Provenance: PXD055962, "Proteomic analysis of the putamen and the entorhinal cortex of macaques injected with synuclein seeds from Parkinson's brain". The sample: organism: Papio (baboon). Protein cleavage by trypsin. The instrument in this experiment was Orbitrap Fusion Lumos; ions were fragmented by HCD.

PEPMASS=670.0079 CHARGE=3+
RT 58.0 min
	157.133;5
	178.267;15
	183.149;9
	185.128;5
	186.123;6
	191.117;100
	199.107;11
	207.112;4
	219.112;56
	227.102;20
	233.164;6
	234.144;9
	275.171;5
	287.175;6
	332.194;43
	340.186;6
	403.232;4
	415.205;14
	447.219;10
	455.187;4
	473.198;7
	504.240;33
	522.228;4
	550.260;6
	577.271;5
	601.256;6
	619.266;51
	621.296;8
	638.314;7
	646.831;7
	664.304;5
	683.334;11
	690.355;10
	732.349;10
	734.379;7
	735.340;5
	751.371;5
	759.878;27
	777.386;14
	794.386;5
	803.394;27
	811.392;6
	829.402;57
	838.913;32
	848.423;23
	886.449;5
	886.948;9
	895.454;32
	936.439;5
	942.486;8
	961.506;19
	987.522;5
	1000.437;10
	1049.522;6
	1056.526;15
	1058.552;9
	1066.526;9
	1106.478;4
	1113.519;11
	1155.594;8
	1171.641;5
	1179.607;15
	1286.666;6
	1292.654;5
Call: YDRFLNKEIEEAPDIR
Probability: 60%
Observed mass: 2007.002 Da
Fragment matches:
	157.133;5 = unknown
	178.267;15 = unknown
	183.149;9 = unknown
	185.128;5 = unknown
	186.123;6 = unknown
	191.117;100 = unknown
	199.107;11 = unknown
	207.112;4 = unknown
	219.112;56 = unknown
	227.102;20 = unknown
	233.164;6 = unknown
	234.144;9 = unknown
	275.171;5 = unknown
	287.175;6 = unknown
	332.194;43 = unknown
	340.186;6 = unknown
	403.232;4 = y3
	415.205;14 = y7^2
	447.219;10 = unknown
	455.187;4 = unknown
	473.198;7 = unknown
	504.240;33 = unknown
	522.228;4 = unknown
	550.260;6 = unknown
	577.271;5 = unknown
	601.256;6 = unknown
	619.266;51 = unknown
	621.296;8 = unknown
	638.314;7 = unknown
	646.831;7 = unknown
	664.304;5 = unknown
	683.334;11 = y6-17
	690.355;10 = unknown
	732.349;10 = unknown
	734.379;7 = unknown
	735.340;5 = unknown
	751.371;5 = unknown
	759.878;27 = unknown
	777.386;14 = unknown
	794.386;5 = b13-18^2
	803.394;27 = b13^2
	811.392;6 = y7-18
	829.402;57 = y7
	838.913;32 = unknown
	848.423;23 = unknown
	886.449;5 = unknown
	886.948;9 = unknown
	895.454;32 = unknown
	936.439;5 = unknown
	942.486;8 = y8
	961.506;19 = unknown
	987.522;5 = unknown
	1000.437;10 = unknown
	1049.522;6 = unknown
	1056.526;15 = unknown
	1058.552;9 = unknown
	1066.526;9 = b8
	1106.478;4 = unknown
	1113.519;11 = unknown
	1155.594;8 = unknown
	1171.641;5 = unknown
	1179.607;15 = b9
	1286.666;6 = unknown
	1292.654;5 = unknown